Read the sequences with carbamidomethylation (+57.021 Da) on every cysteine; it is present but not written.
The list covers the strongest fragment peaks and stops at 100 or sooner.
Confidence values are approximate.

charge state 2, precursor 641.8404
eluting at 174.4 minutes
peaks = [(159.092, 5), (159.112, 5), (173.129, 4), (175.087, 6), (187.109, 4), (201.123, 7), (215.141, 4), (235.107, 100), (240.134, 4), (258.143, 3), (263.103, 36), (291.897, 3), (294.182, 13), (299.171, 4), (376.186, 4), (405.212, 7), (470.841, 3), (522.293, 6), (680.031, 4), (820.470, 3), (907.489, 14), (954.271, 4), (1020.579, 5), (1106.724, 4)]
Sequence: DFLSGIQVEFK 0.99
PTMs: none
Molecular formula: C60H91N13O18
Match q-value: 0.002
Organism: Mus musculus
Peak annotations: 294.182 is y2 | 522.293 is y4 | 907.489 is y8 | 1020.579 is y9 | 263.103 is b2 | 376.186 is b3 | 405.212 is y3-H2O | 235.107 is a2 | 173.129 is int(LS-CO) | 201.123 is int(LS) | 240.134 is int(LSG-H2O) | 258.143 is int(LSG) | 299.171 is int(GIQ)

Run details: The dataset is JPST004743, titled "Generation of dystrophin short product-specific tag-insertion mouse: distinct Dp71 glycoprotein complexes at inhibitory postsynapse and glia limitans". The origin of the sample is Mus musculus. The study built a mouse with a hemagglutinin (HA) tag inserted specifically into the short dystrophin product Dp71, to follow native Dp71 expression in the brain. Anti-HA pull-downs were used to find Dp71 binding partners in synaptic and glial complexes. The one run deposited comes from the tag-insertion (transgenic) mouse. Anti-HA immunoprecipitation of Dp71 complexes from adult mouse brain tissue; LC-MS/MS on a Q Exactive. Digestion protease: trypsin. Precursors were fragmented using HCD; instrument: Q Exactive.